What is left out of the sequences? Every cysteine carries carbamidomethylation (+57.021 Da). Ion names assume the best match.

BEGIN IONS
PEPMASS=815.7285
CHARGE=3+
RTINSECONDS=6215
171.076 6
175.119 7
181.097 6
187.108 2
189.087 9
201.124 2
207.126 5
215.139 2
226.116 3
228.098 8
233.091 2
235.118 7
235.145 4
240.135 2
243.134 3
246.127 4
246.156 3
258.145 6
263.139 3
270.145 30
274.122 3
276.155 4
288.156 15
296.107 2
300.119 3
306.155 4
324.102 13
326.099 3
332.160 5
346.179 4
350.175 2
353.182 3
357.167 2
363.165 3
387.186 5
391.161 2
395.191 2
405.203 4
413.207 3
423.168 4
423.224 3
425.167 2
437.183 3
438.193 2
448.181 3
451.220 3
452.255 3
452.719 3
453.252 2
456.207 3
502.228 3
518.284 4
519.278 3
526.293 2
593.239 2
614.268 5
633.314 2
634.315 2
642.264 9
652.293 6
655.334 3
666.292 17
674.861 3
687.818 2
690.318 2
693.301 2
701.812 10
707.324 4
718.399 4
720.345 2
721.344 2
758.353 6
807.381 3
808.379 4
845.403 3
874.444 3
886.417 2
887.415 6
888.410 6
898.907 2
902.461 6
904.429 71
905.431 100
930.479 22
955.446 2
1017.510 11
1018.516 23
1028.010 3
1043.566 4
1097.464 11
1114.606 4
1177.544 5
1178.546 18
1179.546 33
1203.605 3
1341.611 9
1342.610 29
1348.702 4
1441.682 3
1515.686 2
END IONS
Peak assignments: 276.155: y2; 405.203: y3; 518.284: y4; 718.399: y6; 930.479: y8; 1043.566: y9; 1114.606: y10; 1348.702: y12; 674.861: y12 2+; 902.461: y16 2+; 1028.010: y19 2+; 228.098: b2; 391.161: b3; 448.181: b4; 642.264: b6; 1097.464: b10; 666.292: b12 2+; 701.812: b13 2+; 1515.686: b14; 758.353: b14 2+; 258.145: y2-H2O; 387.186: y3-H2O; 693.301: b13-NH3 2+; 898.907: b17-H2O 2+; 955.446: b18-H2O 2+; 363.165: a3; 614.268: a6; 300.119: internal PDS; 306.155: internal PHA; 456.207: internal PQTE; 655.334: internal PDSILE; 690.318: internal PQTEPH
Ranked matches:
* [Acetyl]-ANYGGHPQTEPHAIPDSILEEK: 0.99
Chemical formula: C107H161N29O37
Calculated monoisotopic mass: 2444.1608 Da
Precursor mass error: +1.2 ppm
Matched intensity: 24%
Backbone bonds with an ion: 12 of 21
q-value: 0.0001
Source protein: Pre-mRNA-splicing factor 8 homolog (prp-8, P34369)
Location: 2-23
Taxon: Caenorhabditis elegans
Neutral mass: 2444.164 Da
Stretches of unproven order: A1-N2, G5-H6, P7-E10, P11-H12, P15-D16, S17-I18, E21-K22
Likely co-fragmented peptide: TSVYCLPSSNSWAR (2+), giving 175.119: y1; 189.087: b2; 246.156: y2; 288.156: b3; 451.220: b4; 633.314: y5; 720.345: y6; 904.429: y8; 1017.510: y9; 1177.544: y10

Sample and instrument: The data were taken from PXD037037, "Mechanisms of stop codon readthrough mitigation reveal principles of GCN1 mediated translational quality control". The study's record names Caenorhabditis elegans and Homo sapiens. The sample was digested using trypsin. The instrument was Q Exactive HF, and the fragmentation method was HCD.